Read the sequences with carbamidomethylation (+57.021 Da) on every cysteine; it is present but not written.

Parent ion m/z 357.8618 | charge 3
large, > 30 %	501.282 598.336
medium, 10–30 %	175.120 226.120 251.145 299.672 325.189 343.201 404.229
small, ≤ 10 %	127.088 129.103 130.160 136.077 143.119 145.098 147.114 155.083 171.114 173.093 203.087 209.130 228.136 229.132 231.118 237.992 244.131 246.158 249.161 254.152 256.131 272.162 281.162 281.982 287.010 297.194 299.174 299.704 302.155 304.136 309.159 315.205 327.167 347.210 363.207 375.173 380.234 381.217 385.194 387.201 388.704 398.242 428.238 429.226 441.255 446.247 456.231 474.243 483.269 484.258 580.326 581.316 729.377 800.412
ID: VATAMPPGTAR, confident
Mods: none
Calculated monoisotopic mass: 1070.5543 Da
Precursor mass error: +8.7 ppm
Stretches of unproven order: V1-A2
Fragment annotation: 127.088 is internal PG-CO, 143.119 is a2, 145.098 is internal AT-CO, 155.083 is internal PG, 171.114 is b2, 173.093 is internal AT, 175.120 is y1, 203.087 is internal AM, 226.120 is internal ATA-H2O, 229.132 is y2-NH3, 244.131 is internal ATA, 246.158 is y2, 251.145 is y5++, 254.152 is b3-H2O, 256.131 is internal PGT, 272.162 is b3, 299.672 is y6++, 304.136 is internal TAM, 315.205 is a4, 325.189 is b4-H2O, 327.167 is internal PGTA, 343.201 is b4, 347.210 is y3, 375.173 is internal ATAM, 387.201 is y4-NH3, 404.229 is y4, 446.247 is a5, 456.231 is b5-H2O, 474.243 is b5, 483.269 is y5-H2O, 484.258 is y5-NH3, 501.282 is y5, 580.326 is y6-H2O, 598.336 is y6, 729.377 is y7, 800.412 is y8

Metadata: Organism: Homo sapiens. The digest was prepared with trypsin. The fragmentation method was HCD.